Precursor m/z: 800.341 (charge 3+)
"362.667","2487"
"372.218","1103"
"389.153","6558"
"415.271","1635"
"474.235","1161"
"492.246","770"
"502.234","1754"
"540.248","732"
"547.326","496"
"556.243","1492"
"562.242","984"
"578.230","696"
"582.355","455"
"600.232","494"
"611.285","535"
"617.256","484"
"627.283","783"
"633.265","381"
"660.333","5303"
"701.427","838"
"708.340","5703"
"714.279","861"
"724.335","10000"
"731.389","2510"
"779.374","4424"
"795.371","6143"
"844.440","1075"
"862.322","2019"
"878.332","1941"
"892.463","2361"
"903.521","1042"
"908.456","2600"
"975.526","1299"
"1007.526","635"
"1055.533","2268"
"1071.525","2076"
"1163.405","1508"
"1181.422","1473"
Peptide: [Gln->pyro-Glu]-QYNLDNM[Oxidation]MDGFYIAPAFM[Oxidation]DK
Estimated confidence: good
Could also be: [Gln->pyro-Glu]-QYNLDNMM[Oxidation]DGFYIAPAFM[Oxidation]DK (speculative)
Elemental formula: C107H151N23O34S3; Measured neutral mass: 2398.001 Da; Order not shown by the fragments: Q1-L4, N6-M7, M8-G10, F17-K20
Fragment ions (top candidate): 724.34 (y6), 795.37 (y7), 660.33 (y6-64), 908.46 (y8), 362.67 (y6^2+), 1071.53 (y9), 878.33 (b7), 502.23 (b4), 1163.41 (b10-18), 556.24 (y4), 1181.42 (b10), 474.24 (a4), 714.28 (b6-17), 627.28 (y5), 492.25 (y4-64), 578.23 (internal PAFM[Oxidation]D), 1007.53 (y9-64), 600.23 (b5-17), 617.26 (b5)

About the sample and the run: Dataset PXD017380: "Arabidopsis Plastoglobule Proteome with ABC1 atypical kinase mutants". The sample was obtained from Arabidopsis thaliana. Conditions of this sample: strain: Col-0; time: 2.5 weeks growth; medium: soil, 16 hour photoperiod. Protein cleavage by trypsin. Instrument | Q Exactive.